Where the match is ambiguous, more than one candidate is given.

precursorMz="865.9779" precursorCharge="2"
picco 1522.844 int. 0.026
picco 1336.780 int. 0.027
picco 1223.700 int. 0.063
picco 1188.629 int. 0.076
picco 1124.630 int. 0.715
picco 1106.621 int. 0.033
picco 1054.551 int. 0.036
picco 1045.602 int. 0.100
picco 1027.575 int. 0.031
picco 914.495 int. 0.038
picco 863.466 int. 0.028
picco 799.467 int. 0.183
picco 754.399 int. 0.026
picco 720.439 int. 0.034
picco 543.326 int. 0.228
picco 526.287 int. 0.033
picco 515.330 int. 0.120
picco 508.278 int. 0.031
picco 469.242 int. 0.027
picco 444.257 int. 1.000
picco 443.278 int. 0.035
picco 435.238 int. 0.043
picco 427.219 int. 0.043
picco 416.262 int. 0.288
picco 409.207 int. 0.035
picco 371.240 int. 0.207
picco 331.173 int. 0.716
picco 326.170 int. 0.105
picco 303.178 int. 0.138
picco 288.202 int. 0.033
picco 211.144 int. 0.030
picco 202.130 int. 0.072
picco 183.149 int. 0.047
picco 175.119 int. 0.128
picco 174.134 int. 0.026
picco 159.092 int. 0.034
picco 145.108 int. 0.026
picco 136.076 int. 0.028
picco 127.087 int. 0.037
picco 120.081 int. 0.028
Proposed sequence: [iTRAQ4plex]-GELVPLDTVLDM[Oxidation]LR
P(correct): 99%
Mass error: +0.4 ppm | Bond coverage: 8 of 13 | Source protein: Adenylate kinase isoenzyme 1 (Ak1, Q9R0Y5) | Residues: 64-77 | Protein's organism: Mus musculus | Neutral mass: 1729.941 Da | Order not shown by the fragments: P5-D7, T8-D11
Explained peaks: 145.11 (cleaved tag), 174.13 (a1), 175.12 (y1), 183.15 (internal PL-CO), 202.13 (b1), 211.14 (internal PL), 288.20 (y2), 303.18 (a2), 326.17 (internal PLD), 331.17 (b2), 371.24 (y3-CH4SO), 416.26 (a3), 427.22 (internal PLDT), 435.24 (y3), 444.26 (b3), 515.33 (a4), 526.29 (internal PLDTV), 543.33 (b4), 799.47 (y7-CH4SO), 863.47 (y7), 914.50 (y8-CH4SO), 1027.58 (y9-CH4SO), 1124.63 (y10-CH4SO), 1188.63 (y10), 1223.70 (y11-CH4SO), 1336.78 (y12-CH4SO)

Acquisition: organism=Mus musculus. Sample conditions: material: sperm; itraq mix: Cmtm4 knockout and wild type. Protein cleavage by trypsin. Instrument for these spectra: Q Exactive.